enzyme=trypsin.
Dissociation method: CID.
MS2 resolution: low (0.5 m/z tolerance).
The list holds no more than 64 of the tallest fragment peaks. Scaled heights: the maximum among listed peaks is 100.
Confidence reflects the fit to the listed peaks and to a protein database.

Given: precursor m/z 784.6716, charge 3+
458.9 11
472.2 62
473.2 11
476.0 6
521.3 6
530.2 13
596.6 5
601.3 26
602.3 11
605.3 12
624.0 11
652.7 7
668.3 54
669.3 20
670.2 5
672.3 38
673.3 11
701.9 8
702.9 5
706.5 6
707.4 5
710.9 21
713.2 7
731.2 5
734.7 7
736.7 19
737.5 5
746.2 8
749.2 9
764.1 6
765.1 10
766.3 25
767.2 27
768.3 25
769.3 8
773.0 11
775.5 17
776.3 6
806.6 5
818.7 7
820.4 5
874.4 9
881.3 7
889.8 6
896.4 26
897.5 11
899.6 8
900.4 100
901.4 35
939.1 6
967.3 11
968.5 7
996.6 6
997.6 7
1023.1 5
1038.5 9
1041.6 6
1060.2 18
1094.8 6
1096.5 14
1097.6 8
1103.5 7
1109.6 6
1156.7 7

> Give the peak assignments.
605.3  y5
996.6  y8 +DIY
736.7  b11^2
874.4  b13^2 +IY
939.1  b14^2 +E
1060.2  b16^2 +EL
1103.5  b17^2 +S
900.4  b7-NH3
901.4  b7-NH3+i

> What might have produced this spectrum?
MQEHFEDFYEDIYEELSK, probability 99%

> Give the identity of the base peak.
m/z 900.4 represents b7-NH3, namely the first 7 residues (MQEHFED), charge 1+ after loss of ammonia.

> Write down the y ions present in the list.
y5 and y8.

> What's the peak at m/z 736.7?
m/z 736.7 represents b11^2, namely the first 11 residues (MQEHFEDFYED), charge 2+.

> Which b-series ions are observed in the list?
b11, b13, b14, b16 and b17.